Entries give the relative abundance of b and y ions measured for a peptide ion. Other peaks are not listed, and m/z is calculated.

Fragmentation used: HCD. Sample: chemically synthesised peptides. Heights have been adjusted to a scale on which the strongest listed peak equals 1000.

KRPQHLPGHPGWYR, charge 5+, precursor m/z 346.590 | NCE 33
175.119   1000 y1+ / 285.203   45 b2+ / 324.190   231 b5++ / 338.182   175 y2+ / 339.672   161 y5++
380.732   58 b6++ / 382.256   20 b3+ / 408.201   61 y6++ / 457.770   27 b8++ / 485.238   85 y8++
510.315   44 b4+ / 524.262   90 y3+ / 526.299   25 b9++ / 581.283   340 y4+ / 647.374   24 b5+
678.336   483 y5+ / 872.416   24 y7+

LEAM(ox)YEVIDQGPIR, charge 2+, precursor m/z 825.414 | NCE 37
175.119   178 y1+ / 243.134   535 b2+ / 288.203   6 y2+ / 314.171   371 b3+ / 385.256   69 y3+
442.277   230 y4+ / 461.206   67 b4+ / 570.336   1000 y5+ / 624.270   15 b5+ / 685.363   341 y6+
753.312   12 b6+ / 798.447   460 y7+ / 897.515   489 y8+ / 1026.558   381 y9+ / 1189.621   442 y10+
1336.657   11 y11+ / 1407.694   10 y12+

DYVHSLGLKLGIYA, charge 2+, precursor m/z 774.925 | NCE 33
253.118   1000 y2+ / 279.098   745 b2+ / 378.166   110 b3+ / 423.224   22 y4+ / 507.274   44 b9++
515.225   693 b4+ / 536.308   67 y5+ / 563.816   141 b10++ / 586.345   858 y11++ / 592.327   407 b11++
602.257   513 b5+ / 635.880   104 y12++ / 648.869   128 b12++ / 664.403   245 y6+ / 715.341   213 b6+
717.411   54 y13++ / 730.401   85 b13++ / 772.362   407 b7+ / 777.487   61 y7+ / 834.508   289 y8+
885.446   499 b8+ / 947.592   184 y9+ / 1013.541   119 b9+ / 1034.625   417 y10+ / 1126.625   57 b10+
1171.683   214 y11+ / 1183.647   135 b11+ / 1270.752   16 y12+ / 1296.731   97 b12+

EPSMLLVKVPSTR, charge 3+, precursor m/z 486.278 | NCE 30
175.119   100 y1+ / 227.103   20 b2+ / 230.629   208 y4++ / 344.211   101 y6++ / 363.199   70 y3+
393.745   83 y7++ / 450.287   213 y8++ / 460.251   1000 y4+ / 506.829   249 y9++ / 559.320   248 y5+
572.350   94 y10++ / 615.866   381 y11++ / 687.415   221 y6+ / 899.567   26 y8+

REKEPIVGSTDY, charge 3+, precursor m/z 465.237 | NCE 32
182.081   1000 y1+ / 272.148   30 b4++ / 297.108   114 y2+ / 320.674   165 b5++ / 377.216   198 b6++
414.246   103 b3+ / 426.751   141 b7++ / 455.261   49 b8++ / 498.777   44 b9++ / 543.289   248 b4+
606.815   130 b11++ / 640.341   65 b5+ / 753.425   252 b6+ / 852.494   145 b7+ / 909.515   58 b8+

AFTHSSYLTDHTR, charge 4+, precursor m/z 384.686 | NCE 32
175.119   268 y1+ / 207.116   227 y3++ / 219.113   60 b2+ / 264.630   105 y4++ / 276.167   298 y2+
315.154   161 y5++ / 371.696   137 y6++ / 406.195   198 y10+++ / 413.226   868 y3+ / 439.878   64 y11+++
453.227   74 y7++ / 496.743   63 y8++ / 528.253   556 y4+ / 540.259   124 y9++ / 608.789   25 y10++
629.300   1000 y5+ / 631.283   41 b6+ / 742.384   316 y6+ / 905.448   87 y7+ / 992.480   101 y8+
1079.512   109 y9+

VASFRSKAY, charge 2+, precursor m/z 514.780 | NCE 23
171.113   330 b2+ / 182.081   236 y1+ / 253.118   297 y2+ / 258.145   60 b3+ / 388.724   133 b7++
424.243   1000 b8++ / 429.727   386 y7++ / 465.246   417 y8++ / 468.245   24 y4+ / 624.346   35 y5+
771.415   73 y6+ / 776.441   440 b7+ / 847.478   97 b8+ / 858.447   584 y7+ / 929.484   131 y8+

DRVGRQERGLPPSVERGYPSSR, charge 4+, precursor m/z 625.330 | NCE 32
175.119   913 y1+ / 272.135   149 b2+ / 411.714   614 y7++ / 412.211   245 y11+++ / 421.217   157 b7++
444.562   110 y12+++ / 446.236   362 y4+ / 483.595   156 b13+++ / 499.268   128 b8++ / 516.618   131 b14+++
553.297   458 y15+++ / 584.321   116 b10++ / 584.326   116 b5+ / 609.299   497 y5+ / 611.666   174 b16+++
638.998   218 y17+++ / 666.321   1000 y6+ / 666.339   1000 y12++ / 685.028   234 b18+++ / 722.881   174 y13++
743.061   411 y20+++ / 751.392   490 y14++ / 775.400   251 b21+++ / 838.945   151 b15++

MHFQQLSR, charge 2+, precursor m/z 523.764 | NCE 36
175.119   120 y1+ / 262.151   49 y2+ / 269.107   656 b2+ / 375.235   43 y3+ / 416.175   125 b3+
458.243   264 y7++ / 503.294   99 y4+ / 544.234   6 b4+ / 631.352   287 y5+ / 672.292   12 b5+
778.421   1000 y6+ / 915.480   102 y7+

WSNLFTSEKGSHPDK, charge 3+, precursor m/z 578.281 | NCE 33
147.113   543 y1+ / 262.140   118 y2+ / 274.119   182 b2+ / 359.193   1000 y3+ / 384.704   99 y7++
492.741   176 y9++ / 543.265   672 y10++ / 616.799   557 y11++ / 640.305   390 y6+ / 648.314   90 b5+
673.341   398 y12++ / 730.362   430 y13++ / 768.400   213 y7+ / 773.878   809 y14++ / 897.442   189 y8+
984.474   330 y9+ / 1085.522   449 y10+ / 1232.591   181 y11+

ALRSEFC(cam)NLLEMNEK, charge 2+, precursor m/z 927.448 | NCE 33
147.113   469 y1+ / 276.155   308 y2+ / 341.230   128 b3+ / 390.198   583 y3+ / 489.727   151 b8++
521.239   589 y4+ / 546.269   332 b9++ / 557.304   210 b5+ / 602.811   99 b10++ / 650.281   376 y5+
667.332   136 b11++ / 704.373   129 b6+ / 763.365   194 y6+ / 854.395   102 b14++ / 864.403   221 b7+
978.446   506 b8+ / 1091.530   498 b9+ / 1150.523   85 y9+ / 1204.614   558 b10+ / 1333.657   1000 b11+
1464.697   347 b12+ / 1578.740   128 b13+

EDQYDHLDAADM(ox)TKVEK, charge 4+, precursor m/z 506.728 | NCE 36
147.113   1000 y1+ / 245.077   193 b2+ / 276.155   319 y2+ / 375.224   658 y3+ / 376.205   344 y6++
433.718   434 y7++ / 458.562   333 y12+++ / 469.237   226 y8++ / 496.905   365 y13+++ / 503.319   366 y4+
504.755   275 y9++ / 551.259   92 y14+++ / 562.269   288 y10++ / 604.366   613 y5+ / 618.811   210 y11++
751.402   323 y6+ / 866.429   385 y7+ / 901.369   110 b7+ / 937.466   179 y8+ / 1008.503   62 y9+
1123.530   91 y10+

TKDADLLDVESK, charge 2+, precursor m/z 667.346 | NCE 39
147.113   304 y1+ / 230.150   499 b2+ / 234.145   1000 y2+ / 345.177   872 b3+ / 363.187   382 y3+
416.214   85 b4+ / 462.256   486 y4+ / 531.241   117 b5+ / 577.283   453 y5+ / 616.822   69 y11++
644.325   109 b6+ / 690.367   280 y6+ / 757.409   28 b7+ / 803.451   203 y7+ / 872.436   114 b8+
918.478   124 y8+ / 989.515   167 y9+ / 1104.542   355 y10+